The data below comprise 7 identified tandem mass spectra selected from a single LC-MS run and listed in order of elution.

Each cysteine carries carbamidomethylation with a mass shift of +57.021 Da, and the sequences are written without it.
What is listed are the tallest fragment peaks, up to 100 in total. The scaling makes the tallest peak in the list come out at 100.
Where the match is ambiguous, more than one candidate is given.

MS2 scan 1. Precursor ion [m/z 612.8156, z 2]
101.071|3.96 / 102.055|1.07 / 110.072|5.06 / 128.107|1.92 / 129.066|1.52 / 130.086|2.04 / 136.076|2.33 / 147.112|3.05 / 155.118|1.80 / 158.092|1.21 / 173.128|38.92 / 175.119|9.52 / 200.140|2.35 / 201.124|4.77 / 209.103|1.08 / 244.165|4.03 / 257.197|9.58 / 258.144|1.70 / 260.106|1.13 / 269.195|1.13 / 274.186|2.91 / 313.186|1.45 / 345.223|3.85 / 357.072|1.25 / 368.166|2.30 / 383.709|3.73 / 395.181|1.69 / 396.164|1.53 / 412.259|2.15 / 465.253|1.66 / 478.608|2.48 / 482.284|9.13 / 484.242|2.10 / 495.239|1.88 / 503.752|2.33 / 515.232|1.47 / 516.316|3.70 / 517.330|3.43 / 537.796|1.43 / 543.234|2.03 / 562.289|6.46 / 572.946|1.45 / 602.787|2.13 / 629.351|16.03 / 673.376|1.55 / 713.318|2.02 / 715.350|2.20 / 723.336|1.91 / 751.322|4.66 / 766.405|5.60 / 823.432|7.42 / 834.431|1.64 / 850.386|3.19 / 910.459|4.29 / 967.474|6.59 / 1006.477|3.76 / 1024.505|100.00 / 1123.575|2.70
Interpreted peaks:
m/z 1024.505: y10
m/z 173.128: a2
m/z 629.351: y5
m/z 175.119: y1
m/z 482.284: y4
m/z 823.432: y7
m/z 967.474: y9
m/z 562.289: y11²⁺
m/z 766.405: y6
m/z 110.072: Imm-H
m/z 201.124: b2
m/z 910.459: y8
m/z 345.223: y3
m/z 383.709: y6²⁺
m/z 274.186: y2
m/z 1123.575: y11
m/z 503.752: y10-H2O²⁺
m/z 484.242: y9²⁺
m/z 258.144: b3
m/z 465.253: y4-NH3
m/z 158.092: y1-NH3
m/z 209.103: internal-HA
Leading candidate: TVGGSGHFHAVR [99%]
Elemental formula: C53H81N19O15 | Explained intensity: 73%

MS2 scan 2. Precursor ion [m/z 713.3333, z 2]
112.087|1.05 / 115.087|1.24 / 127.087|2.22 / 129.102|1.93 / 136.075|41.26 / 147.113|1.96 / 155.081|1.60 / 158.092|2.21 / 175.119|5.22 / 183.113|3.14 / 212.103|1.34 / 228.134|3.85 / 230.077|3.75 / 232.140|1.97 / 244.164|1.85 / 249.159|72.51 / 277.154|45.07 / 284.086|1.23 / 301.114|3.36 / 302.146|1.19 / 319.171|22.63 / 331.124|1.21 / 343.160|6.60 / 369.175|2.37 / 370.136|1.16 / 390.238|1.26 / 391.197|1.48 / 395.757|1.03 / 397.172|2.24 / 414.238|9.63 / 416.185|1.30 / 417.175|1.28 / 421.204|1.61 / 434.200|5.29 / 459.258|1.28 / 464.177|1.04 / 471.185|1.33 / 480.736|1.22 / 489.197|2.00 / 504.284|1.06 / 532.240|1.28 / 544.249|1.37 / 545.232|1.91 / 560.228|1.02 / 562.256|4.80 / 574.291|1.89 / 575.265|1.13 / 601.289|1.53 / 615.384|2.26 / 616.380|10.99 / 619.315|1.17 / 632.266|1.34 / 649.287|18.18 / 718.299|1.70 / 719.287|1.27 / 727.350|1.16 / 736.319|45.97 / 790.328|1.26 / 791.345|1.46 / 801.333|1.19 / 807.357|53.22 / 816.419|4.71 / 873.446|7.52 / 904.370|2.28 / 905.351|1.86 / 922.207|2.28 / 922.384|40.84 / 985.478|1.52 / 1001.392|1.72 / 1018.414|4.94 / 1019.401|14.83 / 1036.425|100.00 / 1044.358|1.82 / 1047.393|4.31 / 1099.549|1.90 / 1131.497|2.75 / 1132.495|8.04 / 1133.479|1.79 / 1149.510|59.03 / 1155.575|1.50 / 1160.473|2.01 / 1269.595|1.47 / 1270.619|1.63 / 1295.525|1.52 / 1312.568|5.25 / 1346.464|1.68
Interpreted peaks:
m/z 1036.425: y10
m/z 249.159: a2
m/z 1149.510: y11
m/z 807.357: y8
m/z 736.319: y7
m/z 277.154: b2
m/z 136.075: Imm-Y
m/z 922.384: y9
m/z 319.171: y3
m/z 649.287: y6
m/z 1019.401: y10-NH3
m/z 1132.495: y11-NH3
m/z 343.160: internal-IND
m/z 434.200: y4
m/z 1312.568: y12
m/z 175.119: y1
m/z 1018.414: y10-H2O
m/z 562.256: y5
m/z 228.134: internal-IN
m/z 230.077: internal-ND
m/z 301.114: internal-NDA
m/z 1131.497: y11-H2O
m/z 904.370: y9-H2O
m/z 158.092: y1-NH3
m/z 232.140: y2
m/z 545.232: y5-NH3
m/z 905.351: y9-NH3
m/z 601.289: b5-H2O
m/z 391.197: internal-YIN
m/z 544.249: y5-H2O
m/z 632.266: y6-NH3
m/z 416.185: y4-H2O
m/z 417.175: y4-NH3
m/z 719.287: y7-NH3
m/z 390.238: b3
m/z 790.328: y8-NH3
m/z 331.124: internal-SQD
m/z 302.146: y3-NH3
m/z 575.265: y11²⁺
m/z 504.284: b4
m/z 112.087: Imm-R-NH3
Leading candidate: LYINDASSQDSGR [99%]
Elemental formula: C58H92N18O24 | Explained intensity: 85%

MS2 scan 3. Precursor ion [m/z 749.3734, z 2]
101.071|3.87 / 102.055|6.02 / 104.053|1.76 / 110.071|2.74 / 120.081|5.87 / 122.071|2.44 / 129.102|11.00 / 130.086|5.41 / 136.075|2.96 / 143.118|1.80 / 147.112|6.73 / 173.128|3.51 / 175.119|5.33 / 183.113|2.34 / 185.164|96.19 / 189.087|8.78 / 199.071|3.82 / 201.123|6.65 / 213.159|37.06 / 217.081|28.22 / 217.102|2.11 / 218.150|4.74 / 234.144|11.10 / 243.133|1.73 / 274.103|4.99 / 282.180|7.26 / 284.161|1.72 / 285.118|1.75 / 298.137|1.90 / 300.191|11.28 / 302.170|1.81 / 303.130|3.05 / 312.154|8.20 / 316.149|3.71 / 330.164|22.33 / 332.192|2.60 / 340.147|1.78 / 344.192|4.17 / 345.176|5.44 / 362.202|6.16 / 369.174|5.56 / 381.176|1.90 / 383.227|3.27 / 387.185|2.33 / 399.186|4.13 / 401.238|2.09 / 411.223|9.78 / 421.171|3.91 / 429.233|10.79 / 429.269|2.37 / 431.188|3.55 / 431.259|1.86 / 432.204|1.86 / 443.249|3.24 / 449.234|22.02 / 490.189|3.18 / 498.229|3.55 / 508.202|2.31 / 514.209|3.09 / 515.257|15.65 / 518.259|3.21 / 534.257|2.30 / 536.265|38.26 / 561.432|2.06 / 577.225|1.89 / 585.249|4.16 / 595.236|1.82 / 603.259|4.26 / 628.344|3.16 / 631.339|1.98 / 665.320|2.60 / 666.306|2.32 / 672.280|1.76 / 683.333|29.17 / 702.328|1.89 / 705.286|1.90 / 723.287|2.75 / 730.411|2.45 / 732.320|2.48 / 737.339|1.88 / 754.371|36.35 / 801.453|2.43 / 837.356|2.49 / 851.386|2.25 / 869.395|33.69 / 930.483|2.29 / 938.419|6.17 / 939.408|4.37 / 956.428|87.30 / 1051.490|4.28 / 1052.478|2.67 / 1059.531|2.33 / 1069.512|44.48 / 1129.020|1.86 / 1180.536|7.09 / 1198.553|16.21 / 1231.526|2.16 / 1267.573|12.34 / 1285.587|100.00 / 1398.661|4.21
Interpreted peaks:
m/z 1285.587: y12
m/z 185.164: a2
m/z 956.428: y9
m/z 1069.512: y10
m/z 536.265: y5
m/z 213.159: b2
m/z 754.371: y7
m/z 869.395: y8
m/z 683.333: y6
m/z 217.081: internal-SE
m/z 330.164: internal-ISE
m/z 449.234: y4
m/z 1198.553: y11
m/z 1267.573: y12-H2O
m/z 300.191: b3
m/z 234.144: y2
m/z 129.102: y1-H2O
m/z 429.233: b4
m/z 411.223: b4-H2O
m/z 189.087: internal-SE-CO
m/z 312.154: internal-ISE-H2O
m/z 282.180: b3-H2O
m/z 1180.536: y11-H2O
m/z 147.112: y1
m/z 201.123: internal-IS
m/z 938.419: y9-H2O
m/z 362.202: y3
m/z 102.055: Imm-E
m/z 120.081: Imm-F
m/z 369.174: y7-NH3²⁺
m/z 345.176: y3-NH3
m/z 130.086: y1-NH3
m/z 274.103: internal-SDA
m/z 939.408: y9-NH3
m/z 1398.661: y13
m/z 344.192: y3-H2O
m/z 421.171: internal-SDAF
m/z 101.071: Imm-Q
m/z 199.071: internal-SE-H2O
m/z 316.149: internal-LSD
m/z 173.128: internal-IS-CO
m/z 443.249: internal-ISEL
m/z 518.259: y5-H2O
m/z 303.130: internal-SSQ
m/z 1052.478: y10-NH3
m/z 665.320: y6-H2O
m/z 183.113: internal-IS-H2O
m/z 387.185: internal-LSDA
m/z 666.306: y6-NH3
m/z 851.386: y8-H2O
m/z 401.238: a4
m/z 298.137: internal-LSD-H2O
m/z 737.339: y7-NH3
m/z 432.204: y4-NH3
m/z 285.118: internal-SSQ-H2O
m/z 243.133: internal-EL
Leading candidate: VISELSDAFSSQSK [99%]
Elemental formula: C64H104N16O25 | Explained intensity: 86%

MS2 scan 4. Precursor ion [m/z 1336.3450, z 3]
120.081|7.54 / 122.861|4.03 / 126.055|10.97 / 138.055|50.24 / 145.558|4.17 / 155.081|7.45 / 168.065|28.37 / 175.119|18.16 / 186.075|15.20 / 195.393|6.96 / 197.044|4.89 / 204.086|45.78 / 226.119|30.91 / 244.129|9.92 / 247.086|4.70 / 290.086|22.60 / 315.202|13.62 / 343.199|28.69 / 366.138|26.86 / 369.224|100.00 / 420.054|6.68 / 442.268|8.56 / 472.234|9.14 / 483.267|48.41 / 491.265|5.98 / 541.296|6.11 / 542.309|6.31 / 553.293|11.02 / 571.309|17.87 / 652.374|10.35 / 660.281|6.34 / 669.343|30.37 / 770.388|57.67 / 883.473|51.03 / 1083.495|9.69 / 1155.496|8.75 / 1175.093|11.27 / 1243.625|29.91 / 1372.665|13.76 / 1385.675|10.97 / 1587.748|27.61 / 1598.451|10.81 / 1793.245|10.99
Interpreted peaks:
m/z 369.224: y3
m/z 770.388: y6
m/z 883.473: b9
m/z 483.267: y4
m/z 226.119: b3-H2O
m/z 669.343: y5
m/z 1243.625: y10
m/z 343.199: b4
m/z 1587.748: y13
m/z 175.119: y1
m/z 571.309: b6
m/z 1372.665: y11
m/z 315.202: a4
m/z 553.293: b6-H2O
m/z 652.374: b7-H2O
m/z 244.129: b3
m/z 442.268: b5
m/z 120.081: Imm-F
m/z 155.081: b2-H2O
Leading candidate: ATAVVEVNVLDKPGPPAAFDITDVTNESCLLTWNPPR [90%]
Elemental formula: C178H280N46O57S | Explained intensity: 61%

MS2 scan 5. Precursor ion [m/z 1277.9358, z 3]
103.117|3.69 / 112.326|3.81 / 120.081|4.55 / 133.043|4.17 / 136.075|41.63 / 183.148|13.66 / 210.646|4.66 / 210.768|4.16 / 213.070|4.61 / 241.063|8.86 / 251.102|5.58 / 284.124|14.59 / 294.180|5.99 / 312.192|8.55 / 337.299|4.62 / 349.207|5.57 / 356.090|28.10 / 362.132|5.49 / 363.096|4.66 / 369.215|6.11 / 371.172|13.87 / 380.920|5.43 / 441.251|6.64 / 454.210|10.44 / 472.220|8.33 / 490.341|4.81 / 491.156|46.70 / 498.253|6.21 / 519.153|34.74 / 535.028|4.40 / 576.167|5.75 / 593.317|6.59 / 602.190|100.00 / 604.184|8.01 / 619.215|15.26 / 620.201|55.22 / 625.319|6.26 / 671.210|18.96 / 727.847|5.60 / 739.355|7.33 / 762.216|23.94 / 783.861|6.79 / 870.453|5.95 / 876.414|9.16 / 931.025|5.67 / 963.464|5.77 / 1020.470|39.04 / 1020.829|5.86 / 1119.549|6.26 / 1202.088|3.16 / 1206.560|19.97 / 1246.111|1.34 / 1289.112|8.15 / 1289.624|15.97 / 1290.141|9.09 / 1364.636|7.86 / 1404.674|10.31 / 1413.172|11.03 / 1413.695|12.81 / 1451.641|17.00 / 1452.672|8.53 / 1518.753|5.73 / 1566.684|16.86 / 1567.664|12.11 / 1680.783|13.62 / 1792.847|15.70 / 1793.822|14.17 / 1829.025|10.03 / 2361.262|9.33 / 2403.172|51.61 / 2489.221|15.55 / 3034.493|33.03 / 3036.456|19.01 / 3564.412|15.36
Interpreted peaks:
m/z 2403.172: y23
m/z 136.075: Imm-Y
m/z 1020.470: y9
m/z 1206.560: y11
m/z 1451.641: y14
m/z 1566.684: y15
m/z 1289.624: y25²⁺ iso1
m/z 1792.847: y17
m/z 619.215: b5-H2O
m/z 284.124: internal-PAD
m/z 371.172: internal-CPI
m/z 1413.172: y27²⁺
m/z 1404.674: y27-NH3²⁺
m/z 876.414: y7
m/z 312.192: internal-PIT
m/z 472.220: internal-TCPI
m/z 1289.112: y25²⁺
m/z 1364.636: y13
m/z 739.355: y6
m/z 783.861: y15²⁺
m/z 625.319: y5
m/z 1119.549: y10
m/z 498.253: internal-PADIT
m/z 294.180: internal-PIT-H2O
m/z 963.464: y8
m/z 349.207: y3
m/z 120.081: Imm-F
m/z 133.043: a1
m/z 1202.088: y23²⁺
Leading candidate: CPDYTCPITFSSPADITILLDSSASVGSHNFETTK [90%]
Elemental formula: C166H255N41O59S2 | Explained intensity: 38%

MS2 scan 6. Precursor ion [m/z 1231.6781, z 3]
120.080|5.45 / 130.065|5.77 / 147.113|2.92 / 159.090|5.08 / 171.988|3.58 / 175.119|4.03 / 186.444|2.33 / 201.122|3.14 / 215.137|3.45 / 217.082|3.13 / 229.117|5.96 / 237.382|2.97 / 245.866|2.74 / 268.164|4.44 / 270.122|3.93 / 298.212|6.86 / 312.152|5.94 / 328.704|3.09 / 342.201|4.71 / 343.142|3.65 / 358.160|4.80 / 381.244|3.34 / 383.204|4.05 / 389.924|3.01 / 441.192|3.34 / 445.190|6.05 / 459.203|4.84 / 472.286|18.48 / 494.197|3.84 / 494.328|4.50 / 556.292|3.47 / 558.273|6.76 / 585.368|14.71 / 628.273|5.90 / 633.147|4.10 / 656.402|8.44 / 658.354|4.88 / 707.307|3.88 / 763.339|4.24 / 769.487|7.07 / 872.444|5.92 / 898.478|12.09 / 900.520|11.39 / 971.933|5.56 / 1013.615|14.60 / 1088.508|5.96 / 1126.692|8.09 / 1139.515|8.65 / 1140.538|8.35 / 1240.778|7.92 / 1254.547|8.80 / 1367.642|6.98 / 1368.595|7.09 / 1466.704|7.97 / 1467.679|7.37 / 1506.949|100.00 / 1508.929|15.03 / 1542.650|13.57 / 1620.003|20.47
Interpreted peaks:
m/z 1506.949: y14
m/z 1620.003: y15
m/z 472.286: y4
m/z 585.368: y5
m/z 1013.615: y9
m/z 1542.650: b14-H2O
m/z 900.520: y8
m/z 656.402: y6
m/z 1126.692: y10
m/z 769.487: y7
m/z 298.212: internal-IAL
m/z 229.117: internal-EV
m/z 971.933: b17-H2O²⁺
m/z 159.090: Imm-W
m/z 459.203: internal-EVET
m/z 358.160: internal-EVE
m/z 494.328: internal-PAVIL
m/z 268.164: internal-PAV
m/z 175.119: y1
m/z 215.137: b2
m/z 381.244: internal-LPAV
m/z 201.122: internal-SL
m/z 328.704: y6²⁺
Leading candidate: LTHTSTM(+15.99)DAQEVETIWTILPAVILIMIALPSLR [90%]
Elemental formula: C167H278N40O49S2 | Explained intensity: 58%

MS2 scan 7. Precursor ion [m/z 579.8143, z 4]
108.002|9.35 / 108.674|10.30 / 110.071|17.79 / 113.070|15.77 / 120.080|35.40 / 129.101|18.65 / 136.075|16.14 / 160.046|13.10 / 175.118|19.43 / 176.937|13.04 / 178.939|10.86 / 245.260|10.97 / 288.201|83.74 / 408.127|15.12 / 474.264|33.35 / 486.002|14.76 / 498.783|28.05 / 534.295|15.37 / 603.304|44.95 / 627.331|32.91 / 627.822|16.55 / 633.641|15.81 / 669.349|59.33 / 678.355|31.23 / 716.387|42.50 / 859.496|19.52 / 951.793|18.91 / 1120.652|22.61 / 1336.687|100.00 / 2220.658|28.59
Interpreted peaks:
m/z 1336.687: b12-H2O
m/z 288.201: y2
m/z 603.304: y5
m/z 716.387: y6
m/z 120.080: Imm-F
m/z 474.264: y4
m/z 627.331: b11²⁺
m/z 498.783: b8²⁺
m/z 859.496: b7
m/z 175.118: y1
m/z 110.071: Imm-H
m/z 136.075: Imm-Y
m/z 534.295: b9²⁺
Leading candidate: YRDVIIVHAGETFVLEADIR [90%]
Elemental formula: C105H166N28O31 | Explained intensity: 60%

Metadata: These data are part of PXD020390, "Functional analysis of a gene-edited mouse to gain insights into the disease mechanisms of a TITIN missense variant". The analysed material came from Mus musculus. The study characterises a CRISPR-edited mouse carrying the titin A178D missense variant, which is linked to non-compaction and dilated cardiomyopathy, to find the disease mechanism. Unsupervised proteomics compared hearts from wild-type and homozygous A178D littermates, with the myofilament and cytoplasmic protein fractions analysed separately. Protein cleavage by trypsin. The mass spectrometer used for acquisition was Q Exactive.